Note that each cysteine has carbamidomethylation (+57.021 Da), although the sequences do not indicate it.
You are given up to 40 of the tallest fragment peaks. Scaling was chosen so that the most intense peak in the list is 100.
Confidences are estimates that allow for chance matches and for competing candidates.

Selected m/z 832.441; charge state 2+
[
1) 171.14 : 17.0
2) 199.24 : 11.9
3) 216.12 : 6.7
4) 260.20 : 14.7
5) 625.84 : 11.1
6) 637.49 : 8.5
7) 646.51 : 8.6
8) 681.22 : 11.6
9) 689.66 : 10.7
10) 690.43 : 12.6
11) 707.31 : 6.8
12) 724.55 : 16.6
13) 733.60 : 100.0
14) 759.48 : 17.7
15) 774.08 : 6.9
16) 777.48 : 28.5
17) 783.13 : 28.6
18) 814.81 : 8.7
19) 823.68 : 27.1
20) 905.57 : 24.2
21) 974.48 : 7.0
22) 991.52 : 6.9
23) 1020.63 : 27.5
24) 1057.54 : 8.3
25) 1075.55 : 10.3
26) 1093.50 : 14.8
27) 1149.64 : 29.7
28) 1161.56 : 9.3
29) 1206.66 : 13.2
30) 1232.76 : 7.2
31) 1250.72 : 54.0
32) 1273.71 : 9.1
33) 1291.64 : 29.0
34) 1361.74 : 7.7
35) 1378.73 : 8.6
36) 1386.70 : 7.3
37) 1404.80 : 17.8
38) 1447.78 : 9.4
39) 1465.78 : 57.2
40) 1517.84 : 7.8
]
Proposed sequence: unidentified

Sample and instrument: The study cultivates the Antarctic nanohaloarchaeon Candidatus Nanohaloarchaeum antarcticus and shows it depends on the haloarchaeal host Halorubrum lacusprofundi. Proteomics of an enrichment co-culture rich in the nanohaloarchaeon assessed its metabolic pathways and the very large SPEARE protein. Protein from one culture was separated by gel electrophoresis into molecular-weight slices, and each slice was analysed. The sample: run type: fraction series; organism: Candidatus Nanohaloarchaeum antarcticus with Halorubrum lacusprofundi (enrichment co-culture); material: cells (whole cell protein extract); extract: SDS-PAGE gel slice, in-gel trypsin digest; fraction: gel slice below 52 kDa. Cleavage enzyme: trypsin. These spectra were measured on Orbitrap Fusion Lumos. Low-resolution MS/MS; allow 0.5 m/z on fragment masses.